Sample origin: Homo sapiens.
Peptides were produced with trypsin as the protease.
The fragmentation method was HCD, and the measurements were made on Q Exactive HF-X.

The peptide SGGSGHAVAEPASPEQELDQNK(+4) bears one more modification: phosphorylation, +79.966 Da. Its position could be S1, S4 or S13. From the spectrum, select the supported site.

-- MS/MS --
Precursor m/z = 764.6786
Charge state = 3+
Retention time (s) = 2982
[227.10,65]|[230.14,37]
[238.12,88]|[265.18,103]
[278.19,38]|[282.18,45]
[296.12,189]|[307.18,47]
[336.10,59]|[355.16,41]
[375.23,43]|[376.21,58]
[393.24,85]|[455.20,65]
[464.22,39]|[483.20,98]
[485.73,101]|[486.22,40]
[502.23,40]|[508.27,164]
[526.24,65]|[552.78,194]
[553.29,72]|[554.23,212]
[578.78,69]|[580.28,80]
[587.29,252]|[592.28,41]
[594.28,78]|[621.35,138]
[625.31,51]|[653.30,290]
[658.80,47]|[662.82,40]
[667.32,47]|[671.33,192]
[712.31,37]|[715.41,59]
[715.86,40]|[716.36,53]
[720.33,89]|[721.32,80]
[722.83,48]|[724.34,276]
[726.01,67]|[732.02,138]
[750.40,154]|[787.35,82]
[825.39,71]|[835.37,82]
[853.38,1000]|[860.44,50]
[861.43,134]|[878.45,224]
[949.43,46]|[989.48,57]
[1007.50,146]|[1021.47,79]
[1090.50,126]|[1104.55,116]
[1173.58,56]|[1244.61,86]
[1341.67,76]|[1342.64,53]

Result: site S13, SGGSGHAVAEPAS(ph)PEQELDQNK(+4). S13 accounts for b8 at 653.30, b9 at 724.34 and b10 at 853.38, which S4 cannot do. A fit to b8 at 653.30, b9 at 724.34 and b10 at 853.38 is obtained with S13 and not with S1.

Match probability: 99%
Peaks accounted for: 227.10 [int EP], 265.18 [y2], 336.10 [int PAS(ph)], 355.16 [int PEQ], 375.23 [y3-H2O], 376.21 [y3-NH3], 393.24 [y3], 455.20 [a6], 483.20 [b6], 486.22 [int QELD], 502.23 [b12-H2O²⁺], 508.27 [y4], 526.24 [a7], 552.78 [y9²⁺], 554.23 [b7], 587.29 [y10-H3PO4²⁺], 594.28 [b14-H3PO4²⁺], 621.35 [y5], 625.31 [a8], 653.30 [b8], 658.80 [b15-H3PO4²⁺], 671.33 [y12-H3PO4²⁺], 712.31 [int PEQELD], 720.33 [y12²⁺], 722.83 [b16-H3PO4²⁺], 724.34 [b9], 732.02 [prec-H3PO4³⁺], 750.40 [y6], 787.35 [b17-H3PO4²⁺], 825.39 [a10], 835.37 [b10-H2O], 853.38 [b10], 860.44 [y7-H2O], 861.43 [y7-NH3], 878.45 [y7], 989.48 [y8-H2O], 1007.50 [y8], 1021.47 [b12], 1090.50 [b13-H3PO4], 1104.55 [y9], 1173.58 [y10-H3PO4], 1244.61 [y11-H3PO4], 1341.67 [y12-H3PO4]